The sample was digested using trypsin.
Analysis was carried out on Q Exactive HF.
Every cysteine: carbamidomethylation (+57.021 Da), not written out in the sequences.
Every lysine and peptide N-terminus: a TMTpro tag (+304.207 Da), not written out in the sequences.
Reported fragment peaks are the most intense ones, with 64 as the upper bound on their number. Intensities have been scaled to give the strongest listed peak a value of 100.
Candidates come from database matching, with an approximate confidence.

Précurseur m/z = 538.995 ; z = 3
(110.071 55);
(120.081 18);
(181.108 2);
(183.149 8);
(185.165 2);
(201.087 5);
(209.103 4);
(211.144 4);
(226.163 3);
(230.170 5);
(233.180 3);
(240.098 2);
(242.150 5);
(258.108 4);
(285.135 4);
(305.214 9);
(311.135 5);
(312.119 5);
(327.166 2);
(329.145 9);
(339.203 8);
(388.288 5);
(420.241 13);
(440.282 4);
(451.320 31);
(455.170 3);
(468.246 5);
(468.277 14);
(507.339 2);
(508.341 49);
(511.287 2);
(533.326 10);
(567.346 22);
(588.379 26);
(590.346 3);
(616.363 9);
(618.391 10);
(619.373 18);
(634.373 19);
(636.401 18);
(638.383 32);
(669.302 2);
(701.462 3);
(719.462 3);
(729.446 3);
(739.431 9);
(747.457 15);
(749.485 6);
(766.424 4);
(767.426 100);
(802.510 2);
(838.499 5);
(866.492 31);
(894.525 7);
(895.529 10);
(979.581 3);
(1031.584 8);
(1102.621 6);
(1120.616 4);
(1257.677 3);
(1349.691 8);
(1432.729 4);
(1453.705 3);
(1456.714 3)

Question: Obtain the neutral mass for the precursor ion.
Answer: 1613.963 Da = 3 × (m/z − 1.00728).

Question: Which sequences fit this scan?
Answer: YVAEVLQGK
Probability correct: 0.99

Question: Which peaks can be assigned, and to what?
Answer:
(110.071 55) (?);
(120.081 18) (?);
(181.108 2) (?);
(183.149 8) (?);
(185.165 2) (?);
(201.087 5) (int AE);
(209.103 4) (?);
(211.144 4) (?);
(226.163 3) (y1²⁺);
(230.170 5) (?);
(233.180 3) (?);
(240.098 2) (?);
(242.150 5) (int LQ);
(258.108 4) (?);
(285.135 4) (?);
(305.214 9) (intact tag);
(311.135 5) (?);
(312.119 5) (?);
(327.166 2) (?);
(329.145 9) (?);
(339.203 8) (?);
(388.288 5) (?);
(420.241 13) (?);
(440.282 4) (a1);
(451.320 31) (y1);
(455.170 3) (?);
(468.246 5) (?);
(468.277 14) (b1);
(507.339 2) (?);
(508.341 49) (y2);
(511.287 2) (?);
(533.326 10) (?);
(567.346 22) (b2);
(588.379 26) (?);
(590.346 3) (?);
(616.363 9) (?);
(618.391 10) (y3-H2O);
(619.373 18) (y3-NH3);
(634.373 19) (?);
(636.401 18) (y3);
(638.383 32) (b3);
(669.302 2) (?);
(701.462 3) (?);
(719.462 3) (?);
(729.446 3) (?);
(739.431 9) (a4);
(747.457 15) (?);
(749.485 6) (y4);
(766.424 4) (?);
(767.426 100) (b4);
(802.510 2) (?);
(838.499 5) (a5);
(866.492 31) (b5);
(894.525 7) (?);
(895.529 10) (?);
(979.581 3) (b6);
(1031.584 8) (?);
(1102.621 6) (?);
(1120.616 4) (?);
(1257.677 3) (?);
(1349.691 8) (?);
(1432.729 4) (?);
(1453.705 3) (?);
(1456.714 3) (?)
Probably mixed in: DITLFHAMDTLHK (4+), giving b2 (533.326) | y2 (588.379) | b3 (634.373) | y3 (701.462) | b4 (747.457) | y4 (802.510) | b5 (894.525) | b6 (1031.584) | b7 (1102.621)